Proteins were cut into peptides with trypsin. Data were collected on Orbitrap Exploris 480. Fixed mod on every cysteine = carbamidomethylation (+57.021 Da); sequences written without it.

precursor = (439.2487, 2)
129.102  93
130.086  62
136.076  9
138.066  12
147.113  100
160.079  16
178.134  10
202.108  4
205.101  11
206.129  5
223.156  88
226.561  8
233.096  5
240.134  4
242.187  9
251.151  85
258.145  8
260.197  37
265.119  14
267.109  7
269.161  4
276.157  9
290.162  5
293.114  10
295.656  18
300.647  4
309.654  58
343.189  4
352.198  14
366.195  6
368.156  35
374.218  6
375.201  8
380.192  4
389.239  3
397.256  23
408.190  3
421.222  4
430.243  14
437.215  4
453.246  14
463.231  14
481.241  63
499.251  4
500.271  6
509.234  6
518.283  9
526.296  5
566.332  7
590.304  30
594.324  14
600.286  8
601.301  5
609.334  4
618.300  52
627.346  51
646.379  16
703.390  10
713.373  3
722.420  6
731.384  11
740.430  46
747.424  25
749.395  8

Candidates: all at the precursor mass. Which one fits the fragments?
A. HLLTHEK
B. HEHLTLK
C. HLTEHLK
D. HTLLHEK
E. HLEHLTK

Answer C: HLTEHLK. How many b and y ions match? 7 for A, 8 for B, 13 for C, 7 for D and 7 for E.

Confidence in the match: 0.99
What each peak is: 147.113 y1, 260.197 y2, 397.256 y3, 526.296 y4, 627.346 y5, 740.430 y6, 251.151 b2, 352.198 b3, 481.241 b4, 618.300 b5, 309.654 b5²⁺, 731.384 b6, 366.195 b6²⁺, 129.102 y1-H2O, 130.086 y1-NH3, 242.187 y2-H2O, 609.334 y5-H2O, 722.420 y6-H2O, 463.231 b4-H2O, 600.286 b5-H2O, 300.647 b5-H2O²⁺, 713.373 b6-H2O, 223.156 a2, 453.246 a4, 590.304 a5, 703.390 a6, 430.243 prec-H2O²⁺, 267.109 EH internal, 368.156 TEH internal, 380.192 EHL internal
Likely co-fragmented peptide: MTKEELK, charge 2, m/z 439.74; its peaks: 233.096 b2, 389.239 y3, 518.283 y4, 646.379 y5, 747.424 y6